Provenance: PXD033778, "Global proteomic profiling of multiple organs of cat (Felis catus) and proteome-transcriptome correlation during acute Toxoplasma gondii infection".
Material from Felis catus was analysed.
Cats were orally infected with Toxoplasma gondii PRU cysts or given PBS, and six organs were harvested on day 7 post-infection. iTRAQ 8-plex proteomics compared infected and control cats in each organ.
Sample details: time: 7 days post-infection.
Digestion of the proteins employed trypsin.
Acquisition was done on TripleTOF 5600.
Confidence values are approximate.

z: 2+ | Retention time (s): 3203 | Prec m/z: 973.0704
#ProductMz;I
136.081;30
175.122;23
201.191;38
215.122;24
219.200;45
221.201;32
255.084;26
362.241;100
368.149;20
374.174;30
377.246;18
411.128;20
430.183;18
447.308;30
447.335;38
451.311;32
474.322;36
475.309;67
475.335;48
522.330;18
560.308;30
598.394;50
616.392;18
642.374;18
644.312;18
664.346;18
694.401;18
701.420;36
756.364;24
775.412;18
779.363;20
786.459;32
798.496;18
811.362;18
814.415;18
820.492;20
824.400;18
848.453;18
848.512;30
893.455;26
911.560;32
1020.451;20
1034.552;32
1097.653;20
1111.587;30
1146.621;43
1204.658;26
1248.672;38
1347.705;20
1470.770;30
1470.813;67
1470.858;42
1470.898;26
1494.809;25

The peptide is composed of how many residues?
The peptide has 11 residues.

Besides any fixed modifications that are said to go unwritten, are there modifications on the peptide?
Yes, this peptide has an iTRAQ 8-plex tag on the N-terminus and an iTRAQ 8-plex tag on K11.

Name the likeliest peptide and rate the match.
[iTRAQ8plex]-GIPEFWLTVFK[iTRAQ8plex] (very high)

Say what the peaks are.
362.24 [b1], 451.31 [y1], 475.31 [b2], 598.39 [y2], 701.42 [b4], 798.50 [y4], 911.56 [y5], 1034.55 [b6], 1097.65 [y6], 1248.67 [b8], 1470.81 [y9], 1494.81 [b10]

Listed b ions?
b1, b2, b4, b6, b8 and b10.

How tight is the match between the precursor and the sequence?
Using the theoretical m/z of 973.0740, one obtains an error of -3.7 ppm.

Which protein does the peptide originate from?
Nucleosome assembly protein 1 like 1 (NAP1L1, A0ABI7WVD6), residues 166 to 176.

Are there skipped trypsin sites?
No missed sites.